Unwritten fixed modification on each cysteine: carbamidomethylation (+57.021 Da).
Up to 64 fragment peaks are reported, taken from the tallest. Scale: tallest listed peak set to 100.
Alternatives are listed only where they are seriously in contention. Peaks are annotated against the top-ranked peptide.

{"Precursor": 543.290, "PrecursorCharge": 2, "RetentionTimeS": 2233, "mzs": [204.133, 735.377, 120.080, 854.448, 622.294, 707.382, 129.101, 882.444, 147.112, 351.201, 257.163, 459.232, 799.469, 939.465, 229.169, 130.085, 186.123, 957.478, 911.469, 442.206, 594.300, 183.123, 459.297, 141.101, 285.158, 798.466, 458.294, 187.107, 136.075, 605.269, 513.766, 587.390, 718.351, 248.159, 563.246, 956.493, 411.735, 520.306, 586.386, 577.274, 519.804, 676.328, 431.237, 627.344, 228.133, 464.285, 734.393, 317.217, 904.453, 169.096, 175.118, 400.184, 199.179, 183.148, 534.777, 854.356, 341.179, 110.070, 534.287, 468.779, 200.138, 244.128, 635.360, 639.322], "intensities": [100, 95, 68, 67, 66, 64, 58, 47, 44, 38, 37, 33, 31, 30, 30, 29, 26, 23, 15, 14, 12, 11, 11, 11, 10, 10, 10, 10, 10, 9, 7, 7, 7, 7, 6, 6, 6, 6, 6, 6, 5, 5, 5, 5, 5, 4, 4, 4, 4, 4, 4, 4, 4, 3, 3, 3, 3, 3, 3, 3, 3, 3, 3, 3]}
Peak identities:
y1	147.112
y2	204.133
y3	351.201
y4	464.285
y5	627.344
b1	183.123
b3	459.232
b4	622.294
b5	735.377
b6	882.444
b7	939.465
y1-H2O	129.101
y1-NH3	130.085
y2-H2O	186.123
y2-NH3	187.107
b3-NH3	442.206
b4-NH3	605.269
b5-NH3	718.351
a3	431.237
a4	594.300
a5	707.382
a6	854.448
a7	911.469
p-H2O 2+	534.287
p-NH3 2+	534.777
Imm-F	120.080
Imm-Y	136.075
Best hit: [+26.0157]-RFEYLFGK
Confidence: probable
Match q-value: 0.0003; Source protein: Uncharacterized protein (Fjoh_0753, A5FLY1); Position in protein: 102-109; Order not shown by the fragments: F2-E3

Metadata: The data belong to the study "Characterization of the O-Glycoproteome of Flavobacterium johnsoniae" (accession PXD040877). Organism of origin: Flavobacterium johnsoniae UW101. Sample conditions: strain: UW101; material: soluble fraction; extract: SDS-PAGE gel bands, trypsin digest. Digested with trypsin. The data come from Orbitrap Fusion Lumos.